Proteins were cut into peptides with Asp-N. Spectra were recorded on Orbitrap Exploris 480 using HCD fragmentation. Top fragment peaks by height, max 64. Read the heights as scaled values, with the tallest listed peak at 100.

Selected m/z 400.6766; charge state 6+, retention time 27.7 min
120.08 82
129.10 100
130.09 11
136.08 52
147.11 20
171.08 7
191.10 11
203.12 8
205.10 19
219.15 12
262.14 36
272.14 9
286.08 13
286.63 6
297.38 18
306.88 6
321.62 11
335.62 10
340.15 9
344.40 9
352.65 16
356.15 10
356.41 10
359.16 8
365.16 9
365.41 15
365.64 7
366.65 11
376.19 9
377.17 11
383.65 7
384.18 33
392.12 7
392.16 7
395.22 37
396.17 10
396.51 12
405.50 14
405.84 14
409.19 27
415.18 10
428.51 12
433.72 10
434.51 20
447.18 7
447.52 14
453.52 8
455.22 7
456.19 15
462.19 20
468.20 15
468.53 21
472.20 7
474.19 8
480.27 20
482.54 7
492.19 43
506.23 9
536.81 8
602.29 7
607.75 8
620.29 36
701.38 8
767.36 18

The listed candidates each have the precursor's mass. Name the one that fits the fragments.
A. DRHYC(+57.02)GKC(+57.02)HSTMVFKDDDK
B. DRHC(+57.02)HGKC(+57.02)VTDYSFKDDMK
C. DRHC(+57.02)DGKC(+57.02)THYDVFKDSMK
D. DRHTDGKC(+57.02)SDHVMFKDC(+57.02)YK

Answer: A
Matched b and y fragment ions: 17 for A, 5 for B, 4 for C and 4 for D.

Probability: 99%
What each peak is: F immonium = 120.08 | y1-H2O+ = 129.10 | y1-NH3+ = 130.09 | Y immonium = 136.08 | y1+ = 147.11 | b3++ = 205.10 | y2+ = 262.14 | b2+ = 272.14 | b4++ = 286.63 | y3-H2O+ = 359.16 | b5++ = 366.65 | y3+ = 377.17 | y6++ = 384.18 | b9+++ = 405.50 | b9+++ isotope = 405.84 | b3+ = 409.19 | y7++ = 433.72 | b10+++ = 434.51 | b11+++ = 468.20 | b11+++ isotope = 468.53 | y4-H2O+ = 474.19 | y4+ = 492.19 | FKDD internal = 506.23 | b9++ = 607.75 | y5+ = 620.29 | y6+ = 767.36